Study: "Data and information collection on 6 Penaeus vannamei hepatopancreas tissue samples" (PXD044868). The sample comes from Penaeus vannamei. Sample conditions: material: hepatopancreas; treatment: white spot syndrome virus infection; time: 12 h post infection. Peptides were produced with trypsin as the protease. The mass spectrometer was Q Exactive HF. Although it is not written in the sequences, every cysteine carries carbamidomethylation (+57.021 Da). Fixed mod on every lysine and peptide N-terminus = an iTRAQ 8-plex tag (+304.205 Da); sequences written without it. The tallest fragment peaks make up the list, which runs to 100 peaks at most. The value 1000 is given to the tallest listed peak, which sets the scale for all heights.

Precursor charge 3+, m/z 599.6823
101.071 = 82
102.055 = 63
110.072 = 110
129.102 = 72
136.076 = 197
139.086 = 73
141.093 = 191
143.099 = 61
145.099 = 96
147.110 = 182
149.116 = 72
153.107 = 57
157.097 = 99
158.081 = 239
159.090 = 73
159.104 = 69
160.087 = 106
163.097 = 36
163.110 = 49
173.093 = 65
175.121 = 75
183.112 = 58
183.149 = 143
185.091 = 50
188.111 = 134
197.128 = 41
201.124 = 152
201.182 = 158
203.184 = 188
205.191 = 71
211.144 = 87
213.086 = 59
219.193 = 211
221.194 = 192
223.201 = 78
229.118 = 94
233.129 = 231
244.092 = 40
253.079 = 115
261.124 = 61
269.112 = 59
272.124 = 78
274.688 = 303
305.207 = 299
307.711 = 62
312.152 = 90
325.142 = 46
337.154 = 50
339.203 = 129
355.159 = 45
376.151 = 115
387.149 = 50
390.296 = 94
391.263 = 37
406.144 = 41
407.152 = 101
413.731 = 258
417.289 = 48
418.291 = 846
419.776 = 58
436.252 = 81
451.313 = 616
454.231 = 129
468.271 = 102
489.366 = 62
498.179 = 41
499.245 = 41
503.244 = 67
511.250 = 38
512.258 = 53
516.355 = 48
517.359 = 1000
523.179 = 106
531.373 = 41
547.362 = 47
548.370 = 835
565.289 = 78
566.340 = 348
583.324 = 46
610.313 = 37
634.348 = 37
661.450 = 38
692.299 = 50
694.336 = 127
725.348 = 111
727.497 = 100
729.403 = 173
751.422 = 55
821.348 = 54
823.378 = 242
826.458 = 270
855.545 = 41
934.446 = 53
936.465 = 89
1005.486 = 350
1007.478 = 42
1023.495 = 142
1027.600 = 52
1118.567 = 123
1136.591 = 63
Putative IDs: {"MEEELSLIPK": 0.99}
Elemental formula: C66[13C]14H137N17[15N]2O24S | Error: +2.0 ppm | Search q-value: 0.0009 | Source protein: Putative dnaJ-like subfamily C member 1-like (C7M84_013575, A0A3R7Q4G8) | Position in protein: 182-191 | Organism: Penaeus vannamei | Observed mass: 1796.025 Da
Assigned peaks: y1 (451.313), y2 (548.370), y2++ (274.688), y3 (661.450), b1 (436.252), b2 (565.289), b3 (694.336), b4 (823.378), b5 (936.465), b6 (1023.495), b6-H2O (1005.486), b7-H2O (1118.567), immonium E (102.055)